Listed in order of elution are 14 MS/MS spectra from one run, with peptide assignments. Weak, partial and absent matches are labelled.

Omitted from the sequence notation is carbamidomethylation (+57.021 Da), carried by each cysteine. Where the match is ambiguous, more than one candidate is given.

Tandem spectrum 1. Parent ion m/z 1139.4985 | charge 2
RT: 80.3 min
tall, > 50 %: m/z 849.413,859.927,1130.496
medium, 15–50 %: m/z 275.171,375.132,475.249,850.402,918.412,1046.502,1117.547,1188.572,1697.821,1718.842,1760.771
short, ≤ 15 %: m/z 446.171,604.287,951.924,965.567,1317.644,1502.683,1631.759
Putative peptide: MNEAAEENAEAAKDQAEAEQK via the M+1 peak
Confidence: 0.99
Other possibilities: n/a
Modified residues: none | Chemical formula: C90H145N27O40S | Calculated mass: 2275.9863 Da | Bonds covered: 13 of 20 | Protein's organism: Pseudomonas putida | Measured neutral mass: 2276.982 Da (M+1 peak) | Stretches of unproven order: M1-E3, N8-A9, D14-A16, A18-E19, Q20-K21
Peak assignments: precursor-NH3 2+ at 1130.496, y8 at 918.412, y4 at 475.249, y2 at 275.171, y10 at 1117.547, y9 at 1046.502, b3 at 375.132, y16 at 1760.771, y11 at 1188.572, y14 at 1502.683, y18 2+ at 951.924, y15 at 1631.759, b4 at 446.171, y5 at 604.287, y12 at 1317.644

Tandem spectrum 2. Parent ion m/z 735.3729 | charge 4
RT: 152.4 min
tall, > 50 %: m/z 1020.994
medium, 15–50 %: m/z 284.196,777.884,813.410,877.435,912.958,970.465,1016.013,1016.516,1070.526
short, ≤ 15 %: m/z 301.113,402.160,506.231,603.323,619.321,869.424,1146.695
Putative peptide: GLIITGDQVTDAQASFDEHGRPQVNIR via the M+1 peak
Confidence: 0.85
Other possibilities: anything else (0.15)
Modified residues: none | Chemical formula: C125H201N39O43 | Calculated mass: 2936.4740 Da | Bonds covered: 9 of 26 | Protein's organism: Pseudomonas putida | Measured neutral mass: 2937.462 Da (M+1 peak) | Stretches of unproven order: G1-I3, I4-Q8, S15-D17, E18-R27
Peak assignments: y18 2+ at 1020.994, y14 2+ at 813.410, b3 at 284.196, y17 2+ at 970.465, y16 2+ at 912.958, y13 2+ at 777.884, y19 2+ at 1070.526, y15 2+ at 877.435, y10 2+ at 603.323, int(GDQ) at 301.113, int(TGDQ) at 402.160

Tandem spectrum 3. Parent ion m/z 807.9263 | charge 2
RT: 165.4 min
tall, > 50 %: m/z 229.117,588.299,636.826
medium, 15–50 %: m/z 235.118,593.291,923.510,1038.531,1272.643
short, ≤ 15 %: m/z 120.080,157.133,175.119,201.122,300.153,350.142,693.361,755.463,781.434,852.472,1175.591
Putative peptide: VELPHDAAFFIAQR via the M+1 peak
Confidence: 0.99
Other possibilities: n/a
Modified residues: none | Chemical formula: C75H112N20O20 | Calculated mass: 1612.8362 Da | Bonds covered: 8 of 13 | Protein's organism: Pseudomonas putida | Measured neutral mass: 1613.838 Da (M+1 peak) | Stretches of unproven order: V1-E2, F9-Q13
Peak assignments: y11 2+ at 636.826, b2 at 229.117, y10 2+ at 588.299, y9 at 1038.531, y11 at 1272.643, int(PH) at 235.118, y8 at 923.510, y10 at 1175.591, a2 at 201.122, y7 at 852.472, y12 2+ at 693.361, y6 at 781.434, imm. F at 120.080, int(PHD) at 350.142, y1 at 175.119

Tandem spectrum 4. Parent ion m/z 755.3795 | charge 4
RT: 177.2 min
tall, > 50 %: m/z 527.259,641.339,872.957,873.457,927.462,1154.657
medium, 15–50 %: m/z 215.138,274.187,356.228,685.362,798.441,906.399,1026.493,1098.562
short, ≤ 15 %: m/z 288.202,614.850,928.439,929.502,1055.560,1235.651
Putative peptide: VHTSACTVAVLPEPDEQAAIEINPADLR via the M+2 peak
Confidence: 0.55
Other possibilities: anything else (0.45)
Measured neutral mass: 3017.489 Da (M+2 peak)
Peak assignments: y7 at 798.441, b10 at 1026.493, y6 at 685.362, y2 at 288.202

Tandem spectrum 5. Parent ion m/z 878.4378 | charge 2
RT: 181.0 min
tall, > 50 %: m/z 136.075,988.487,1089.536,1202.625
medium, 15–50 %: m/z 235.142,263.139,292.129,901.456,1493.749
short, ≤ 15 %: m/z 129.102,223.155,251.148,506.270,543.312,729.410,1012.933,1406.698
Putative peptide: VYSGFLTSGDSVIN[Ammonia-loss]SVK
Confidence: 0.70
Other possibilities: anything else (0.30)
Measured neutral mass: 1754.861 Da
Peak assignments: y11 at 1089.536, y12 at 1202.625, imm. Y at 136.075, y10 at 988.487, a2 at 235.142, y15 at 1493.749, y9 at 901.456, int(SGF) at 292.129, b2 at 263.139, y5 at 543.312, y1-H2O at 129.102, y14 at 1406.698, y7 at 729.410

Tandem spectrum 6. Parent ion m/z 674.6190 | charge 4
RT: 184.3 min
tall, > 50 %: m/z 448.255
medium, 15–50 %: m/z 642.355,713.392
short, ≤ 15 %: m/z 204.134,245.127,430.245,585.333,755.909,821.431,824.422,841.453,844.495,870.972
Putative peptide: LELGKTADVRFSAFNQATTPVIEGK via the M+3 peak
Confidence: 0.25
Other possibilities: TLVLDRMQLEALPAFTARM[Oxidation]PHIR (0.10); anything else (0.65)
Measured neutral mass: 2694.447 Da (M+3 peak)
Peak assignments, taking the likeliest candidate: y2 at 204.134

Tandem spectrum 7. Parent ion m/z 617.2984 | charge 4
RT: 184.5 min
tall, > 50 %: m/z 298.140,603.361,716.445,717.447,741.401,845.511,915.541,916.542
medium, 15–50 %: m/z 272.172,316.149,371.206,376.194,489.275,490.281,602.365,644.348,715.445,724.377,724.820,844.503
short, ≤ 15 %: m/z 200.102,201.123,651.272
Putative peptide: GHEDFIYHSTNFYLPPFAGPR via the M+1 peak
Confidence: 0.90
Other possibilities: n/a
Modified residues: none | Chemical formula: C117H157N29O31 | Calculated mass: 2464.1600 Da | Bonds covered: 5 of 20 | Protein's organism: Pseudomonas putida | Measured neutral mass: 2465.164 Da (M+1 peak) | Stretches of unproven order: G1-N11, Y13-L14, P16-G19, P20-R21
Peak assignments: y7 at 741.401, y7 2+ at 371.206, y2 at 272.172, y6 at 644.348, y7-NH3 at 724.377, b12 2+ at 724.820, b11 2+ at 651.272

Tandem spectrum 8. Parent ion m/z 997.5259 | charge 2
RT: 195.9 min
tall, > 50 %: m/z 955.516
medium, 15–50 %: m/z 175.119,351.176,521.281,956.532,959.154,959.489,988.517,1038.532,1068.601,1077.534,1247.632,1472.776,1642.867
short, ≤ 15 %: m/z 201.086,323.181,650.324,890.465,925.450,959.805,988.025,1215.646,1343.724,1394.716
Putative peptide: GVGHGLEQFLPVIGEEGVR via the M+1 peak
Confidence: 0.90
Other possibilities: n/a
Modified residues: none | Chemical formula: C89H141N25O27 | Calculated mass: 1992.0429 Da | Bonds covered: 7 of 18 | Protein's organism: Pseudomonas putida | Measured neutral mass: 1993.037 Da (M+1 peak) | Stretches of unproven order: G1-G3, G5-L6, Q8-F9, P11-V18
Peak assignments: y9 at 955.516, y15 at 1642.867, b10 at 1038.532, precursor-NH3 2+ at 988.517, y13 at 1472.776, y10 at 1068.601, y1 at 175.119, b4 at 351.176, b6 at 521.281, y12 at 1343.724, y16 2+ at 890.465, precursor-H2O 2+ at 988.025, b7 at 650.324, b9 at 925.450, a4 at 323.181

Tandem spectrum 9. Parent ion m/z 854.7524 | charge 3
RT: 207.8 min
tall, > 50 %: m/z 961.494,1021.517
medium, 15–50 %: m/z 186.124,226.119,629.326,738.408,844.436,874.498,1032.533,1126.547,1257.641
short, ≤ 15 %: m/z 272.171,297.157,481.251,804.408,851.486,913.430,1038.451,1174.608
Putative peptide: TTSEAWVLDAETPQAPFTCLAPR via the M+1 peak
Confidence: 0.60
Other possibilities: anything else (0.40)
Measured neutral mass: 2561.235 Da (M+1 peak)
Peak assignments: y8 at 961.494, y11 at 1257.641, int(PQ) at 226.119, y11 2+ at 629.326, y9 at 1032.533, int(PQA) at 297.157, y2 at 272.171, y8 2+ at 481.251

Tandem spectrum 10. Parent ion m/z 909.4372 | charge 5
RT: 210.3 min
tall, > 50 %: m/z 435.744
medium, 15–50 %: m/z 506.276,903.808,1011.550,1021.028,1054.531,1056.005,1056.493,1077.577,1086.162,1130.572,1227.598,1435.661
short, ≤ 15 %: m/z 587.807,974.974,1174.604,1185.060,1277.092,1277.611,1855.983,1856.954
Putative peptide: LAIKEDVNQYIASDLSNDGQEQYWDDEGHLLRELHWNK via the M+1 peak
Confidence: 0.55
Other possibilities: anything else (0.45)
Measured neutral mass: 4542.150 Da (M+1 peak)
Peak assignments: b9 2+ at 506.276, b9 at 1011.550, y16 2+ at 1056.005, b10 2+ at 587.807, y20 2+ at 1277.092, b10 at 1174.604

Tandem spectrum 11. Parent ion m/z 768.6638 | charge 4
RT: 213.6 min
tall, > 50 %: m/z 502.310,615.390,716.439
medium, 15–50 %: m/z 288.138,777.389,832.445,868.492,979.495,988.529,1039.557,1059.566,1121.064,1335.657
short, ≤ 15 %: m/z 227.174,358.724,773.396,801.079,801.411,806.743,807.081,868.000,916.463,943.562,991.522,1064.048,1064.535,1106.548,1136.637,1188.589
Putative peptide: VGMVFQHFELFPHLTITENLTIAQRK via the M+2 peak
Confidence: 0.90
Other possibilities: n/a
Modified residues: none | Chemical formula: C142H221N37O37S | Calculated mass: 3068.6270 Da | Bonds covered: 8 of 25 | Protein's organism: Pseudomonas putida | Measured neutral mass: 3070.626 Da (M+2 peak) | Stretches of unproven order: V1-M3, V4-L10, P12-E18, A23-K26
Peak assignments: y6 at 716.439, y4 at 502.310, y5 at 615.390, b19 2+ at 1121.064, b11 at 1335.657, b3 at 288.138, b10 at 1188.589, y15 2+ at 868.000, b18 2+ at 1064.048, y6 2+ at 358.724, y8 at 943.562

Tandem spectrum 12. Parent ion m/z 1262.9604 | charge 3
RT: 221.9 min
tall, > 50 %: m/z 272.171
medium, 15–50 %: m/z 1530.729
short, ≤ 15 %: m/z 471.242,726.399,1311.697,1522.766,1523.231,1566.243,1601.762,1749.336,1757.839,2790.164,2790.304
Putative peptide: ELLDLAAPDVLFMHCLPAHRGEEISQDLLDDPR via the M+1 peak
Confidence: 0.60
Other possibilities: anything else (0.40)
Measured neutral mass: 3785.859 Da (M+1 peak)
Peak assignments: y2 at 272.171, y26 2+ at 1530.729, b31 2+ at 1757.839, y28 2+ at 1601.762, y27 2+ at 1566.243, b4 at 471.242, b7 at 726.399, b31-NH3 2+ at 1749.336

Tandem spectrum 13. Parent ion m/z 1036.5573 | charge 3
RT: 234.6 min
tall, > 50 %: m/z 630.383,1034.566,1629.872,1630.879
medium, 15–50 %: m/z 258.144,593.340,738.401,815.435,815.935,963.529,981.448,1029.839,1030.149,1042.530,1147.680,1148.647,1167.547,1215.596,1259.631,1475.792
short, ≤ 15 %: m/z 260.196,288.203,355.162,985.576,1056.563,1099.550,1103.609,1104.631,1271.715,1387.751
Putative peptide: KWIGSEFKPSTLTPEQQLAELQWFIK via the M+3 peak
Confidence: 0.60
Other possibilities: anything else (0.40)
Measured neutral mass: 3106.650 Da (M+3 peak)
Peak assignments: y13 iso1 at 1630.879, y13 at 1629.872, y8 at 1034.566, b13 at 1475.792, y7 at 963.529, y13 2+ iso1 at 815.935, y13 2+ at 815.435, int(IGS) at 258.144, b13 2+ at 738.401, y4 at 593.340, y2 at 260.196, int(PEQ) at 355.162, b9-NH3 at 1056.563

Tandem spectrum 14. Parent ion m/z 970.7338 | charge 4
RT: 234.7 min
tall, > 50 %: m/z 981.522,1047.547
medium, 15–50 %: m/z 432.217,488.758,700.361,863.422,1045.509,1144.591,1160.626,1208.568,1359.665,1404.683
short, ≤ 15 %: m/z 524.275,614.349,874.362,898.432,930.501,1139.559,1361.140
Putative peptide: RDESVIYLALPDDDDGKLLGFCQLYPSYSSLSLK via the M+2 peak
Confidence: 0.60
Other possibilities: anything else (0.40)
Measured neutral mass: 3878.906 Da (M+2 peak)
Peak assignments: y9 at 981.522, b9 at 1047.547, b10 at 1160.626, b7 at 863.422, y24 2+ at 1359.665, b8 2+ at 488.758, b7 2+ at 432.217, b6 at 700.361, y10 at 1144.591, b9 2+ at 524.275

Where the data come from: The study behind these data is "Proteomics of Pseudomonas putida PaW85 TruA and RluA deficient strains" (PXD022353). The sample under study is from Pseudomonas putida KT2440. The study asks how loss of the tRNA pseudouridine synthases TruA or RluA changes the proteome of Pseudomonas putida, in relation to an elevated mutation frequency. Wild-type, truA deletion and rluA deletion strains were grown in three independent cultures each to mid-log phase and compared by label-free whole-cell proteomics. Sample details: strain: PaW85 (KT2440 isogenic); material: whole cells; genotype: rluA deletion; medium: M9 glucose + casamino acids; time: mid-log phase. Cleavage enzyme: trypsin. MS/MS acquired on LTQ Orbitrap XL.